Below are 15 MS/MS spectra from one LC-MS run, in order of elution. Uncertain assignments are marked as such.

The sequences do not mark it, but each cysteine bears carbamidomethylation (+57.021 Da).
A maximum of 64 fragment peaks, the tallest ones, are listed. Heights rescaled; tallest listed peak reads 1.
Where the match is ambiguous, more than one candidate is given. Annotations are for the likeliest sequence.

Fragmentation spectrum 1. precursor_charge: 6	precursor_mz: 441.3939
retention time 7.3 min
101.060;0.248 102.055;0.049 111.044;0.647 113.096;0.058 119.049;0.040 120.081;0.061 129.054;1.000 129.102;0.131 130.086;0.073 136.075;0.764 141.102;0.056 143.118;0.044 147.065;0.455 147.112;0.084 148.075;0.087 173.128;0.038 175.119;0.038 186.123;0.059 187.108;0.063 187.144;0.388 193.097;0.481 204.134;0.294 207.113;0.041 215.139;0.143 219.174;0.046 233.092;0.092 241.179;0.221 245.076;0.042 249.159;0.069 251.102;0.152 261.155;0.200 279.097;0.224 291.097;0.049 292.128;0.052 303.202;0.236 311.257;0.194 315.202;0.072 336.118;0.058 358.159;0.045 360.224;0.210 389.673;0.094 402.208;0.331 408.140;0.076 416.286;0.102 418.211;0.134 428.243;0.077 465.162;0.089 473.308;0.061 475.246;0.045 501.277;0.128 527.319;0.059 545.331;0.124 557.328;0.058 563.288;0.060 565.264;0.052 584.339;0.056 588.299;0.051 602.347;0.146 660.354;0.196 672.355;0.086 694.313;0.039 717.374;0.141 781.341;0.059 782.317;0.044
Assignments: -
Top hit: none found

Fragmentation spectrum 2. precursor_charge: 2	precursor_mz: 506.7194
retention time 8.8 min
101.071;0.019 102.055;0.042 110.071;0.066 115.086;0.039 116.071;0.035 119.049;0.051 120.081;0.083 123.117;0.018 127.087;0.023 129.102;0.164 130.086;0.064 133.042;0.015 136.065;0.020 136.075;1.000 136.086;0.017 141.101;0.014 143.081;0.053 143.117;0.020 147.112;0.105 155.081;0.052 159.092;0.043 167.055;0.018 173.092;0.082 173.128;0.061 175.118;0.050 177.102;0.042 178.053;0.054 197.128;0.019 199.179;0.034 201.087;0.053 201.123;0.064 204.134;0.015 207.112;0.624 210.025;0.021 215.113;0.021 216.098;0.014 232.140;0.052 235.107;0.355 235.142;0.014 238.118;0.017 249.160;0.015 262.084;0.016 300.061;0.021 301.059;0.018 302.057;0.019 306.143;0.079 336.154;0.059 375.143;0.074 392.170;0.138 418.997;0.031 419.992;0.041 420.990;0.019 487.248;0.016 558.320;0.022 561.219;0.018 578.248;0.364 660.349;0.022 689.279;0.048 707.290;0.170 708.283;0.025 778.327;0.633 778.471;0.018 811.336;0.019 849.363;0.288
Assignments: -
Top hit: unassigned

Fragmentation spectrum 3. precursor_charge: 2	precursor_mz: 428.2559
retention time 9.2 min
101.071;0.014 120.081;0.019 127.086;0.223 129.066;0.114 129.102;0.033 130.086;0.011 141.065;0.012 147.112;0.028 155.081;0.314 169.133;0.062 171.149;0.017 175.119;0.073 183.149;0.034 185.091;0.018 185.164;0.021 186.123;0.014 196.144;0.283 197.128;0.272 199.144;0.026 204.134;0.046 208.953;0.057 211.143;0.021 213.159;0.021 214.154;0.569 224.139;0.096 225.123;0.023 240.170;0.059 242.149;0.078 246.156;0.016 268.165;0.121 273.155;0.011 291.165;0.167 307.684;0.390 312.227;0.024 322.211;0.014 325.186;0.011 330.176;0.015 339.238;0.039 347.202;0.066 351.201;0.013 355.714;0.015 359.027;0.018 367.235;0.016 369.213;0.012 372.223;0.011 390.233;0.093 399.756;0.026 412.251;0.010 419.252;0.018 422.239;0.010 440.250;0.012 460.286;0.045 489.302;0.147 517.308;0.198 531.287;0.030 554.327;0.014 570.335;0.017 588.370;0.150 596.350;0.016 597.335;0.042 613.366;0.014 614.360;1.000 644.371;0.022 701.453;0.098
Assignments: 175.12 -> y1 +R | 246.16 -> y2 +A | 347.20 -> y3 +T | 460.29 -> y4 +I | 517.31 -> y5 +G | 614.36 -> y6 +P | 307.68 -> y6^2 | 242.15 -> b2 +QI | 330.18 -> y3-17 | 596.35 -> y6-18 | 597.34 -> y6-17 | 355.71 -> y7-17^2 | 224.14 -> b2-18 | 225.12 -> b2-17 | 101.07 -> a1 | 214.15 -> a2 | 419.25 -> prec-18^2 | 127.09 -> internal PG-28 | 155.08 -> internal PG | 183.15 -> internal IP-28 | 211.14 -> internal IP | 268.17 -> internal IPG | 369.21 -> internal PGIT | 440.25 -> internal PGITA
Top hit: QIPGITAR [98%]
Mods: none
Error: -0.2 ppm
From protein: Isocitrate dehydrogenase [NAD] regulatory subunit B, mitochondrial (idhB, Q54B68)
Protein's organism: Dictyostelium discoideum

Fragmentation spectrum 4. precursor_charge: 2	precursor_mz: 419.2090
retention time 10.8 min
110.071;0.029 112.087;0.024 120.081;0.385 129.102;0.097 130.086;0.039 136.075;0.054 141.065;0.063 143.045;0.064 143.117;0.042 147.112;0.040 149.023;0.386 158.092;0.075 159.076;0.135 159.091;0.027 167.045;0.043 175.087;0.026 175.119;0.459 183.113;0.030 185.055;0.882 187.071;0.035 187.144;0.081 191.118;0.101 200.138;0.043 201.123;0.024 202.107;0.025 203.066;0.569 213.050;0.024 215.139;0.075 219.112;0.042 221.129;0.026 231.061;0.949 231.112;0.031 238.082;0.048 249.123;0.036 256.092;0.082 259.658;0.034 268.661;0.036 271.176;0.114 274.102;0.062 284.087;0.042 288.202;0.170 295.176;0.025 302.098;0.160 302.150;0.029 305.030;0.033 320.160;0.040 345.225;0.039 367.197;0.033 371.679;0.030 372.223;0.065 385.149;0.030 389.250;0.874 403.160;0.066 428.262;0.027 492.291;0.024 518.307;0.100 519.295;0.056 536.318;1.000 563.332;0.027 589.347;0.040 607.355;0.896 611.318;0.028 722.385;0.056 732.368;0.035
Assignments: 175.12 -> y1 +R | 288.20 -> y2 +L | 389.25 -> y3 +T | 536.32 -> y4 +F | 268.66 -> y4^2 | 607.36 -> y5 +A | 722.39 -> y6 +D | 231.06 -> b2 +DD | 302.10 -> b3 +A | 158.09 -> y1-17 | 271.18 -> y2-17 | 372.22 -> y3-17 | 518.31 -> y4-18 | 519.30 -> y4-17 | 259.66 -> y4-18^2 | 589.35 -> y5-18 | 295.18 -> y5-18^2 | 213.05 -> b2-18 | 284.09 -> b3-18 | 203.07 -> a2 | 274.10 -> a3 | 159.08 -> internal DA-28 | 187.07 -> internal DA | 187.14 -> internal TL-28 | 191.12 -> internal AF-28 | 215.14 -> internal TL | 219.11 -> internal AF | 221.13 -> internal FT-28 | 231.11 -> internal FT-18 | 249.12 -> internal FT | 302.15 -> internal AFT-18 | 320.16 -> internal AFT | 112.09 -> imm R-17 | 120.08 -> imm F
Top hit: DDAFTLR [98%]
Mods: none
Error: +0.7 ppm
From protein: Small aggregate formation protein (smlA, P54661)
Protein's organism: Dictyostelium discoideum

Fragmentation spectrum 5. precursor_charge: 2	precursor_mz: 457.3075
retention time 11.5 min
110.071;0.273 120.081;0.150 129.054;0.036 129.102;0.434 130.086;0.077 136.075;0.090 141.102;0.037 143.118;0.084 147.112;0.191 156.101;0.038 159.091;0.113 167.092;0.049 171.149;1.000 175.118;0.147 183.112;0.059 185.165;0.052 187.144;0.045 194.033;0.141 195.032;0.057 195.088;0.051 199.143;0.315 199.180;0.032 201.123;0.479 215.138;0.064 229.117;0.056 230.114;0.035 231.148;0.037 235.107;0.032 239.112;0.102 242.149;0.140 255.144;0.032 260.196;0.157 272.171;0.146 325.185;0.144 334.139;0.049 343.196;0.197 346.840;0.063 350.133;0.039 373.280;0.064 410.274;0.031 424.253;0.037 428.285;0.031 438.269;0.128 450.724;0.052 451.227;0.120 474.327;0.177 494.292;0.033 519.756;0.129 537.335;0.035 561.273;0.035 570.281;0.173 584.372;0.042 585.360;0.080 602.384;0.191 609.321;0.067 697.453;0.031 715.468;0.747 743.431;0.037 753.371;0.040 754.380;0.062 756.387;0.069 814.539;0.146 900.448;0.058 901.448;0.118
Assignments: 147.11 -> y1 +K | 260.20 -> y2 +I | 373.28 -> y3 +I | 474.33 -> y4 +T | 602.38 -> y5 +Q | 715.47 -> y6 +I | 814.54 -> y7 +V | 199.14 -> b2 +VV | 129.10 -> y1-18 | 130.09 -> y1-17 | 584.37 -> y5-18 | 585.36 -> y5-17 | 697.45 -> y6-18 | 171.15 -> a2 | 187.14 -> internal TI-28 | 215.14 -> internal TI | 230.11 -> internal QT | 242.15 -> internal IQ | 325.19 -> internal IQT-18 | 343.20 -> internal IQT
Top hit: VVIQTIIK [99%]
Mods: none
Error: -0.4 ppm
From protein: Probable replication factor C subunit 3 (rfc3, Q54BN3)
Protein's organism: Dictyostelium discoideum

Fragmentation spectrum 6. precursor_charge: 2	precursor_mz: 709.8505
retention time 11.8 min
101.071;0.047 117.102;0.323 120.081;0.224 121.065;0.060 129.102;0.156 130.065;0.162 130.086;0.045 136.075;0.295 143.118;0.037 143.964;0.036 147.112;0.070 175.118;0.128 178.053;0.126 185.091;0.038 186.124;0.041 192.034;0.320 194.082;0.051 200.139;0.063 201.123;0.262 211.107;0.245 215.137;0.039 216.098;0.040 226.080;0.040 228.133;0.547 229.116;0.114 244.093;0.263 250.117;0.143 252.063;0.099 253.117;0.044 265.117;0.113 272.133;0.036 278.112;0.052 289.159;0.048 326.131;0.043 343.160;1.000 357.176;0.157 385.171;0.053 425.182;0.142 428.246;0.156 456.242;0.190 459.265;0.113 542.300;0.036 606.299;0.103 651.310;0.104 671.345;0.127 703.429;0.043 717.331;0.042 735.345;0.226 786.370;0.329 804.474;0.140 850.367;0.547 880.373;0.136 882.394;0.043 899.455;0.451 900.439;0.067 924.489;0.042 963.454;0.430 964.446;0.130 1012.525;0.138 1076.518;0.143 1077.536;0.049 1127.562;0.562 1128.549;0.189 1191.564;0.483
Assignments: 175.12 -> y1 +R | 289.16 -> y2 +N | 459.27 -> y4 +GL | 606.30 -> y5 +M[+15.9949] | 735.35 -> y6 +E | 850.37 -> y7 +D | 963.45 -> y8 +I | 1191.56 -> y10 +DI | 228.13 -> b2 +VQ | 343.16 -> b3 +D | 456.24 -> b4 +I | 272.13 -> y2-17 | 542.30 -> y5-64 | 671.35 -> y6-64 | 717.33 -> y6-18 | 786.37 -> y7-64 | 899.46 -> y8-64 | 1127.56 -> y10-64 | 651.31 -> y11-18^2 | 211.11 -> b2-17 | 326.13 -> b3-17 | 200.14 -> a2 | 428.25 -> a4 | 201.12 -> internal DI-28 | 216.10 -> internal QD-28 | 229.12 -> internal DI | 244.09 -> internal QD | 357.18 -> internal QDI | 101.07 -> imm Q
Top hit: VQDIIDEM[+15.9949]GLNR [99%]
Mods: oxidation on M8
Error: -0.5 ppm
From protein: ABC transporter G family member 1 (abcG1, Q55DW4)
Protein's organism: Dictyostelium discoideum

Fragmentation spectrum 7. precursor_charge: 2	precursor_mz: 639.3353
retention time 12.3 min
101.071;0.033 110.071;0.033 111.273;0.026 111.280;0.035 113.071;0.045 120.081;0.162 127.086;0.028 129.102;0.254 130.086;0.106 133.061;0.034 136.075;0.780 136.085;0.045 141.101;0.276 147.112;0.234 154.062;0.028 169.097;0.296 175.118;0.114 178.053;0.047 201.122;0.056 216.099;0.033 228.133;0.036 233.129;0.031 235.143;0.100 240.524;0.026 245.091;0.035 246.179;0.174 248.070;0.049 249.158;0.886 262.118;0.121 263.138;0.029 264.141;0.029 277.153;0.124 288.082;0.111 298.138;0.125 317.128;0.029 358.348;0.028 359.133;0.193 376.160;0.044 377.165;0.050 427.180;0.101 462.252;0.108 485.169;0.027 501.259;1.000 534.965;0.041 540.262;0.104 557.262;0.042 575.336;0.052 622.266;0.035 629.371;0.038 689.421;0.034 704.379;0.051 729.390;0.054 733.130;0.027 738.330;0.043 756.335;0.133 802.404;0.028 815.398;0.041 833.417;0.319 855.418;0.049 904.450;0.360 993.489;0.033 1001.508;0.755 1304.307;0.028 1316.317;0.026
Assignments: 147.11 -> y1 +K | 246.18 -> y2 +V | 462.25 -> y4 +SE | 575.34 -> y5 +L | 704.38 -> y6 +E | 833.42 -> y7 +E | 904.45 -> y8 +A | 1001.51 -> y9 +P | 501.26 -> y9^2 | 277.15 -> b2 +YI | 129.10 -> y1-18 | 130.09 -> y1-17 | 249.16 -> a2 | 141.10 -> internal PA-28 | 169.10 -> internal PA | 201.12 -> internal LS | 298.14 -> internal PAE | 427.18 -> internal PAEE | 540.26 -> internal PAEEL | 136.08 -> imm Y
Top hit: YIPAEELSEVK [99%]
Mods: none
Error: +0.8 ppm
From protein: Beta-ureidopropionase (pyd3, Q964D8)
Protein's organism: Dictyostelium discoideum

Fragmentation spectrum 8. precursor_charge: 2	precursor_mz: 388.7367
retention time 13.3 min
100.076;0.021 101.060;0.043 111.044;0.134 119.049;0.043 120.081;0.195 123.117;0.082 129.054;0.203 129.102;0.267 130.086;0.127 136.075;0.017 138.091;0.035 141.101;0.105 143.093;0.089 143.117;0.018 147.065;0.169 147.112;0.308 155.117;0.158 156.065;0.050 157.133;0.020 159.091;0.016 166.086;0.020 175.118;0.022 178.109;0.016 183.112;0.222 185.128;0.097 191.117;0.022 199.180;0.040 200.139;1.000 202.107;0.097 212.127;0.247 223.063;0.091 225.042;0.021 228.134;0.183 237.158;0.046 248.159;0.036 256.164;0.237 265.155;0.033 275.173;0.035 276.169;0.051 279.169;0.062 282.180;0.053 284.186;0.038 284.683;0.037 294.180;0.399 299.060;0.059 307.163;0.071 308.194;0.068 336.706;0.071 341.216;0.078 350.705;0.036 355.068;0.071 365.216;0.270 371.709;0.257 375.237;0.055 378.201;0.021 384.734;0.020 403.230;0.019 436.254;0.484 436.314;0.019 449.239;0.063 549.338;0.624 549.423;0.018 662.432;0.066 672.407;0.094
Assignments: 147.11 -> y1 +K | 294.18 -> y2 +F | 365.22 -> y3 +A | 436.25 -> y4 +A | 549.34 -> y5 +L | 275.17 -> y5^2 | 228.13 -> b2 +NL | 341.22 -> b3 +L | 129.10 -> y1-18 | 130.09 -> y1-17 | 276.17 -> y2-18 | 200.14 -> a2 | 157.13 -> internal LA-28 | 185.13 -> internal LA | 256.16 -> internal LAA | 403.23 -> internal LAAF | 120.08 -> imm F
Top hit: NLLAAFK [90%]
Mods: none
Error: -0.5 ppm

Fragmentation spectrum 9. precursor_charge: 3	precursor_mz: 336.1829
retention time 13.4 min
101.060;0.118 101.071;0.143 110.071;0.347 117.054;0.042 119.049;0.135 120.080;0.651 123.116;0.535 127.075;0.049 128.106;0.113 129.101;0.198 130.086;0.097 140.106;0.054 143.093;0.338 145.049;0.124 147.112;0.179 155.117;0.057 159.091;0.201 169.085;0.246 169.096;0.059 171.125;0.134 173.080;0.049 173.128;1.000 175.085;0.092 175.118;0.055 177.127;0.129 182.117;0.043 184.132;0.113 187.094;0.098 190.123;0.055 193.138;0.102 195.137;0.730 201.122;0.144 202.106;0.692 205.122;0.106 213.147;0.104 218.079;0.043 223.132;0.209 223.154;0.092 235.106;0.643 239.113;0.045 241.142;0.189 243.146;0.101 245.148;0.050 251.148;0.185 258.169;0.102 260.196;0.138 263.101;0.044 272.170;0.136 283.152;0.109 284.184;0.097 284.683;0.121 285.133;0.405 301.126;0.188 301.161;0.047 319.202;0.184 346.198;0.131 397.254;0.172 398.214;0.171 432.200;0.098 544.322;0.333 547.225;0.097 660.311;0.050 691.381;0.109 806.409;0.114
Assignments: 147.11 -> y1 +K | 260.20 -> y2 +I | 397.25 -> y3 +H | 544.32 -> y4 +F | 346.20 -> y5^2 +F | 806.41 -> y6 +D | 201.12 -> b2 +TV | 129.10 -> y1-18 | 130.09 -> y1-17 | 173.13 -> a2 | 398.21 -> internal FHI | 432.20 -> internal FFH | 547.23 -> internal DFFH | 110.07 -> imm H | 120.08 -> imm F
Top hit: TVDFFHIK [95%]
Mods: none
Error: -1.5 ppm
From protein: GST C-terminal domain-containing protein (DDB_G0286341, Q54M03)
Protein's organism: Dictyostelium discoideum

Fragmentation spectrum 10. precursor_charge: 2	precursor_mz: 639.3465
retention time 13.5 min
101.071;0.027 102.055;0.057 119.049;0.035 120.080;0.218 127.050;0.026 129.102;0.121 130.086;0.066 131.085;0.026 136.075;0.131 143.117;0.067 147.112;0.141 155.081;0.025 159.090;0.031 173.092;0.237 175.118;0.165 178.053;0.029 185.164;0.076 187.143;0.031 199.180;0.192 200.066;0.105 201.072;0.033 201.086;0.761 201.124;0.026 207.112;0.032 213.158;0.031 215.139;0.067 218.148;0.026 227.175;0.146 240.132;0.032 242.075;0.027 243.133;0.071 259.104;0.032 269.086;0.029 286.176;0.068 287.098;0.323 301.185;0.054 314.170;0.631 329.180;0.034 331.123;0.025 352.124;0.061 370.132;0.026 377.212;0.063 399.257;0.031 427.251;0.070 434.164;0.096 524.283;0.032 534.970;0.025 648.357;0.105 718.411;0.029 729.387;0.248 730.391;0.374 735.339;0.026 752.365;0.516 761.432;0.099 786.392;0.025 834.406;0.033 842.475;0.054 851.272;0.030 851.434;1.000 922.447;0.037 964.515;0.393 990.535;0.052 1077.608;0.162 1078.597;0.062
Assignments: 175.12 -> y1 +R | 377.21 -> y3 +TT | 524.28 -> y4 +F | 752.37 -> y6 +NN | 851.43 -> y7 +V | 964.52 -> y8 +I | 1077.61 -> y9 +L | 201.09 -> b2 +AE | 314.17 -> b3 +L | 427.25 -> b4 +I | 735.34 -> y6-17 | 834.41 -> y7-17 | 173.09 -> a2 | 286.18 -> a3 | 399.26 -> a4 | 185.16 -> internal IV-28 | 199.18 -> internal LI-28 | 213.16 -> internal IV | 215.14 -> internal EL-28 | 227.18 -> internal LI | 243.13 -> internal EL | 102.06 -> imm E | 120.08 -> imm F
Top hit: AELIVNNFTTR [98%]
Mods: none
Error: +0.7 ppm
From protein: Brix domain-containing protein (bxdc5, Q54MN3)
Protein's organism: Dictyostelium discoideum

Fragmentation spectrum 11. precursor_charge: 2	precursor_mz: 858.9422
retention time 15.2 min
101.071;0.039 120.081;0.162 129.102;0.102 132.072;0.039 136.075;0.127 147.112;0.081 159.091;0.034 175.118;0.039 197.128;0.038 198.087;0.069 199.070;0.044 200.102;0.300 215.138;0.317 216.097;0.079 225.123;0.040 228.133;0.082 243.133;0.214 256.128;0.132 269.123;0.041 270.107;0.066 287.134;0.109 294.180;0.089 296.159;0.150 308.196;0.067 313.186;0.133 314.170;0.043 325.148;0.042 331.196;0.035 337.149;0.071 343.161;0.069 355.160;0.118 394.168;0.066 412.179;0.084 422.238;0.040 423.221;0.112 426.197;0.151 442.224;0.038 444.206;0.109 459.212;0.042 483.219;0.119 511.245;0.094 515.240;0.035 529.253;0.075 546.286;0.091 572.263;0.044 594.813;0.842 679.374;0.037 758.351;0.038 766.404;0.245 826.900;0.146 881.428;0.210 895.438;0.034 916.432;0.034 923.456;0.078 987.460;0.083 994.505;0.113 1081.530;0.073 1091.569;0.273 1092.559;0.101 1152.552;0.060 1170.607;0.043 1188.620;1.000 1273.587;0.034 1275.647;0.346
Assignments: 147.11 -> y1 +K | 294.18 -> y2 +F | 422.24 -> y4 +GA | 679.37 -> y7 +GSL | 766.40 -> y8 +S | 881.43 -> y9 +D | 994.51 -> y10 +I | 1091.57 -> y11 +P | 546.29 -> y11^2 | 1188.62 -> y12 +P | 594.81 -> y12^2 | 1275.65 -> y13 +S | 243.13 -> b2 +EI | 314.17 -> b3 +A | 442.22 -> b4 +Q | 529.25 -> b5 +S | 129.10 -> y1-18 | 1170.61 -> y12-18 | 225.12 -> b2-18 | 296.16 -> b3-18 | 511.25 -> b5-18 | 215.14 -> a2 | 198.09 -> internal QS-18 | 200.10 -> internal AQ | 216.10 -> internal QS | 269.12 -> internal AQS-18 | 287.13 -> internal AQS | 308.20 -> internal PPI | 313.19 -> internal IAQ | 423.22 -> internal PPID | 101.07 -> imm Q | 120.08 -> imm F
Top hit: EIAQSPPIDSGSLGAFK [99%]
Mods: none
Error: -1.8 ppm
From protein: Probable replication factor C subunit 3 (rfc3, Q54BN3)
Protein's organism: Dictyostelium discoideum

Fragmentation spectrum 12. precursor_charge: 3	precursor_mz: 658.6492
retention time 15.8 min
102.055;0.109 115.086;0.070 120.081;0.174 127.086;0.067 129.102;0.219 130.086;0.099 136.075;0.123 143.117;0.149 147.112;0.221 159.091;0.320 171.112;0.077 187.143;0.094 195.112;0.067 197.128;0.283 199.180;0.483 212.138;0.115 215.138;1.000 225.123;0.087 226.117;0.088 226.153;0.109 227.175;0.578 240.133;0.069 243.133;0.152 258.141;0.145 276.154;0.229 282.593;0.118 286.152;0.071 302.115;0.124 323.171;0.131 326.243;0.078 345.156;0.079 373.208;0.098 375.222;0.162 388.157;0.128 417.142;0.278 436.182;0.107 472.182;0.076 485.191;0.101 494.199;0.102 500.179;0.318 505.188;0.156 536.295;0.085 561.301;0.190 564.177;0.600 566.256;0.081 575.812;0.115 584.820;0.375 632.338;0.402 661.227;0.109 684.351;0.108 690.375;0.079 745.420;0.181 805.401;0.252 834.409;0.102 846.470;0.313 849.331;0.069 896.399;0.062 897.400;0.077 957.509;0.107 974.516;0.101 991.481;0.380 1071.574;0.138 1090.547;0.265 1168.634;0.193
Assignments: 147.11 -> y1 +K | 276.15 -> y2 +E | 375.22 -> y3 +V | 561.30 -> y4 +W | 632.34 -> y5 +A | 745.42 -> y6 +I | 846.47 -> y7 +T | 1071.57 -> y9 +PQ | 536.30 -> y9^2 | 1168.63 -> y10 +P | 584.82 -> y10^2 | 243.13 -> b2 +EL | 129.10 -> y1-18 | 130.09 -> y1-17 | 258.14 -> y2-18 | 957.51 -> y8-17 | 575.81 -> y10-18^2 | 225.12 -> b2-18 | 102.06 -> a1 | 215.14 -> a2 | 195.11 -> internal PP | 226.12 -> internal PQ | 286.15 -> internal WV | 302.12 -> internal PGM[+15.9949] | 323.17 -> internal PPQ | 417.14 -> internal PGM[+15.9949]D | 564.18 -> internal PGM[+15.9949]DM[+15.9949] | 661.23 -> internal PGM[+15.9949]DM[+15.9949]P | 159.09 -> imm W
Top hit: ELPGM[+15.9949]DM[+15.9949]PPQTIAWVEK [98%]
Mods: oxidation on M5 and oxidation on M7
Error: -0.8 ppm
From protein: Farnesyl diphosphate synthase (fps, Q9NH03)
Protein's organism: Dictyostelium discoideum

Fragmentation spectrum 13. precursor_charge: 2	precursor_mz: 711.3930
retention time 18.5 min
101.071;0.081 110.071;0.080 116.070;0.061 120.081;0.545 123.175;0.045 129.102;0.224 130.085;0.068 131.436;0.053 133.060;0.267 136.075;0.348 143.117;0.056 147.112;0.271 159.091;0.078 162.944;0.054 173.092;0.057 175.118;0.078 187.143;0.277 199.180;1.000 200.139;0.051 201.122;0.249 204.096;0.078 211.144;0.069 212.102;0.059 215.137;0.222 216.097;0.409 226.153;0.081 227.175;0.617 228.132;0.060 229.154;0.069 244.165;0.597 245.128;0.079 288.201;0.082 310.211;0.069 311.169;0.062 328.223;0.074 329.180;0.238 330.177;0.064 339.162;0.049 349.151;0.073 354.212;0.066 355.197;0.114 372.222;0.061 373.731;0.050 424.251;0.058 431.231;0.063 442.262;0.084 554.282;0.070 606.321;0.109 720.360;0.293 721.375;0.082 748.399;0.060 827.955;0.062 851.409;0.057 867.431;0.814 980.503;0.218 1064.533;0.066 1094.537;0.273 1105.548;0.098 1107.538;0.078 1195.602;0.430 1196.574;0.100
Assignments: 147.11 -> y1 +K | 244.17 -> y2 +P | 372.22 -> y3 +Q | 606.32 -> y5 +SF | 720.36 -> y6 +N | 867.43 -> y7 +F | 980.50 -> y8 +L | 1195.60 -> y10 +TN | 227.18 -> b2 +IL | 328.22 -> b3 +T | 442.26 -> b4 +N | 129.10 -> y1-18 | 130.09 -> y1-17 | 226.15 -> y2-18 | 354.21 -> y3-18 | 355.20 -> y3-17 | 310.21 -> b3-18 | 424.25 -> b4-18 | 199.18 -> a2 | 187.14 -> internal LT-28 | 200.14 -> internal NL-28 | 215.14 -> internal LT | 216.10 -> internal TN | 228.13 -> internal NL | 311.17 -> internal LTN-18 | 329.18 -> internal LTN | 349.15 -> internal FNS | 101.07 -> imm Q | 120.08 -> imm F
Top hit: ILTNLFNSFQPK [99%]
Mods: none
Error: -0.0 ppm
From protein: Eukaryotic translation initiation factor 3 subunit M (eif3m, Q54KZ8)
Protein's organism: Dictyostelium discoideum

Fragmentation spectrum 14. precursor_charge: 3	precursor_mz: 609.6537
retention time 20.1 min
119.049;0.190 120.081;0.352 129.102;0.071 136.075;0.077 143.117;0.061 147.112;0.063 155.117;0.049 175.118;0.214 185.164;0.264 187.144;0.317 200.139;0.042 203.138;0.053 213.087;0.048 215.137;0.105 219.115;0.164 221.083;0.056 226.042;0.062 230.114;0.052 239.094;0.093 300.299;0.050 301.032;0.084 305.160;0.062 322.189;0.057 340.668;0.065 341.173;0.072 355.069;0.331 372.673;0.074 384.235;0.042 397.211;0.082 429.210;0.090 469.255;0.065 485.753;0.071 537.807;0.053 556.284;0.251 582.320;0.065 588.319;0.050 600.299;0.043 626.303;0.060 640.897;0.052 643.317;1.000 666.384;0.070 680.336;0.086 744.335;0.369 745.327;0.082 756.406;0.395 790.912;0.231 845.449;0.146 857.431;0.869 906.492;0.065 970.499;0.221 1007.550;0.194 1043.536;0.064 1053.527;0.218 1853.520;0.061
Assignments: 175.12 -> y1 +R | 322.19 -> y2 +F | 469.26 -> y3 +F | 556.28 -> y4 +S | 643.32 -> y5 +S | 756.41 -> y6 +I | 790.91 -> y13^2 | 744.34 -> b6 | 372.67 -> b6^2 | 857.43 -> b7 +L | 429.21 -> b7^2 | 970.50 -> b8 +L | 485.75 -> b8^2 | 305.16 -> y2-17 | 626.30 -> y5-17 | 680.34 -> b6-64 | 1007.55 -> b9-64 | 1053.53 -> b9-18 | 219.12 -> a2 | 588.32 -> prec-64^3 | 187.14 -> internal LT-28 | 213.09 -> internal PD | 215.14 -> internal LT | 120.08 -> imm F
Top hit: M[+15.9949]VERPDLLTISSFFR [99%]
Mods: oxidation on M1
Error: -0.2 ppm
From protein: Uncharacterized protein (DDB_G0276167, Q551Y3)
Protein's organism: Dictyostelium discoideum

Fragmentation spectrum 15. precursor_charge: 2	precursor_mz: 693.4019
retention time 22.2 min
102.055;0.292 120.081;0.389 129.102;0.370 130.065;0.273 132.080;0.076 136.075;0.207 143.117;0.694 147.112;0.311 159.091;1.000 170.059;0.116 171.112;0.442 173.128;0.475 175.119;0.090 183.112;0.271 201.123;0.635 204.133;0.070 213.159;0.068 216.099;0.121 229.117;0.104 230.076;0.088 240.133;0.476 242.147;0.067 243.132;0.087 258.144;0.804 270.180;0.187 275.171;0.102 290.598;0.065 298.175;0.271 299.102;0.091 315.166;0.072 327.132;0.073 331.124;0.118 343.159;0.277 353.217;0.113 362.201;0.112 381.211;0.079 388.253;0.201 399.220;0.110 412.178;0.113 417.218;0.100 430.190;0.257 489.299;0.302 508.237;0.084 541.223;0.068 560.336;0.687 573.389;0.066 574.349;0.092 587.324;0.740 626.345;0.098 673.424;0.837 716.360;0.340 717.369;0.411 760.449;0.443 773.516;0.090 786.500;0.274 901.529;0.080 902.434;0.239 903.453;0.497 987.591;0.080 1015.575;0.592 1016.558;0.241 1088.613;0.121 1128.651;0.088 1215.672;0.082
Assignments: 147.11 -> y1 +K | 275.17 -> y2 +Q | 388.25 -> y3 +L | 489.30 -> y4 +T | 560.34 -> y5 +A | 673.42 -> y6 +I | 786.50 -> y7 +I | 901.53 -> y8 +D | 1015.58 -> y9 +N | 1128.65 -> y10 +L | 1215.67 -> y11 +S | 171.11 -> b2 +GL | 258.14 -> b3 +S | 129.10 -> y1-18 | 240.13 -> b3-18 | 353.22 -> b4-18 | 143.12 -> a2 | 315.17 -> internal SLN | 343.16 -> internal LND | 430.19 -> internal SLND
Top hit: GLSLNDIIATLQK [99%]
Mods: none
Error: -2.4 ppm
From protein: Probable replication factor C subunit 5 (rfc5, Q54ST4)
Protein's organism: Dictyostelium discoideum

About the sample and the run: Organisms in this study: Dictyostelium discoideum and Salmonella enterica subsp. enterica serovar Typhimurium str. 14028S. The sample: fraction: gel slice 7. The proteins underwent trypsin digestion. The measurements used Q Exactive as the mass spectrometer and HCD for fragmentation.